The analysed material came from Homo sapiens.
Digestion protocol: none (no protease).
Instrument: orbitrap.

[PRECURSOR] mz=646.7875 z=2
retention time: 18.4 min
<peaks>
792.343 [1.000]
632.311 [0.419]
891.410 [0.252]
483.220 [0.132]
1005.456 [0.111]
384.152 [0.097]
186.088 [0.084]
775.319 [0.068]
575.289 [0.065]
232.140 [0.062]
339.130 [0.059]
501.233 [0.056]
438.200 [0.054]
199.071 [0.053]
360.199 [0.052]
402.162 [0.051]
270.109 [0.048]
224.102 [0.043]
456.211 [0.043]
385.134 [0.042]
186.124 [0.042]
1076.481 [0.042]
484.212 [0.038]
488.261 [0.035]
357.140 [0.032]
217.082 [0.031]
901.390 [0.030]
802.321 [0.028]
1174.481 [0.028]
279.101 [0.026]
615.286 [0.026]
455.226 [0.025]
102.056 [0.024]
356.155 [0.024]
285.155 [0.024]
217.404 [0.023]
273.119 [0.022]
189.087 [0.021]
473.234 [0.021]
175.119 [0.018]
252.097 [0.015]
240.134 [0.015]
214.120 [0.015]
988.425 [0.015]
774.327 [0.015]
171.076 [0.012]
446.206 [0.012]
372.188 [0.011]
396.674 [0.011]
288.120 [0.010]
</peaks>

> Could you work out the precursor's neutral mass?
(m/z − 1.00728) × 2 = 1291.560 Da.

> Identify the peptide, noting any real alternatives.
ESANVCGSQQGRG [0.99]

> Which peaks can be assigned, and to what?
y8: 792.343
y6: 632.311
y9: 891.410
b5-18: 483.220
y10: 1005.456
b4-18: 384.152
internal AN: 186.088
y8-17: 775.319
y2: 232.140
b5: 501.233
b2-18: 199.071
b4: 402.162
b3-18: 270.109
b4-17: 385.134
internal NV-28: 186.124
y11: 1076.481
b2: 217.082
y6-17: 615.286
a1: 102.056
internal ANV: 285.155
internal SAN: 273.119
a2: 189.087
a5: 473.234
internal NV: 214.120
y10-17: 988.425
y8-18: 774.327
y9(2+): 446.206
internal SANV: 372.188
y8(2+): 396.674
b3: 288.120

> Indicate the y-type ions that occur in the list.
y2, y6, y8, y9, y10 and y11.

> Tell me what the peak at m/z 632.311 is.
That peak, m/z 632.311, is y6: the last 6 residues (SQQGRG), charge 1+.